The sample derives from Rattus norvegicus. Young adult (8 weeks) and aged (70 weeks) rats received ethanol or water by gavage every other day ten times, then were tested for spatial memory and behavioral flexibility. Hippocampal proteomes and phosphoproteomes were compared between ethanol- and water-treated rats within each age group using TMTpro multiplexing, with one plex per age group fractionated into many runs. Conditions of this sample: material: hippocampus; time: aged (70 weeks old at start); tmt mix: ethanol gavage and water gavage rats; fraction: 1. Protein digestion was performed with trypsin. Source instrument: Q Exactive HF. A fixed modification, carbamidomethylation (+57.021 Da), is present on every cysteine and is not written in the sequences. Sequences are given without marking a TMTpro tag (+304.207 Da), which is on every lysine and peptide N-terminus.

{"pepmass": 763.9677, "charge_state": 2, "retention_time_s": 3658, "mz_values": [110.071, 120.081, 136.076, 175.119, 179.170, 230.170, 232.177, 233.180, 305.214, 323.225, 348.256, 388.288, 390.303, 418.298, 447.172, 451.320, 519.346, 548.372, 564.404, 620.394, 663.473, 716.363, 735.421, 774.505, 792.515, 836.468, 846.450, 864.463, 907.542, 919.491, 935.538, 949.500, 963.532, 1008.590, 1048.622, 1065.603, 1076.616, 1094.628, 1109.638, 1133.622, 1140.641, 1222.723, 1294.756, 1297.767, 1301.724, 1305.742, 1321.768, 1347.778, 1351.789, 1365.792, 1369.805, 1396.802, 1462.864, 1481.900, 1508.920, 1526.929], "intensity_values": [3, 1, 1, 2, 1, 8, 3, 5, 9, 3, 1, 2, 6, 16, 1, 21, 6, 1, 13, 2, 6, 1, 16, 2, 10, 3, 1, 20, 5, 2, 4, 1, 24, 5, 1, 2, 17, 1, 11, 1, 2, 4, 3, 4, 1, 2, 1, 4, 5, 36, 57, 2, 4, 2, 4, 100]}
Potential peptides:
1. LTTDEVIK - 0.99
Modifications: only the fixed ones; Bonds covered: 7 of 7; Protein match: Protein phosphatase 1G (Ppm1g, F1LNI5); Protein's organism: Rattus norvegicus; Stretches of unproven order: none
Peaks accounted for:
y(1) +K	451.32
y(2) +I	564.40
y(3) +V	663.47
y(4) +E	792.52
y(5) +D	907.54
y(6) +T	1008.59
y(7) +T	1109.64
b(1) +L	418.30
b(2) +T	519.35
b(3) +T	620.39
b(4) +D	735.42
b(5) +E	864.46
b(6) +V	963.53
b(7) +I	1076.62
y(4)-H2O	774.51
b(5)-H2O	846.45
a(1)	390.30
a(5)	836.47
a(6)	935.54
a(7)	1048.62
precursor	1526.93
int TTDE	447.17
whole tag	305.21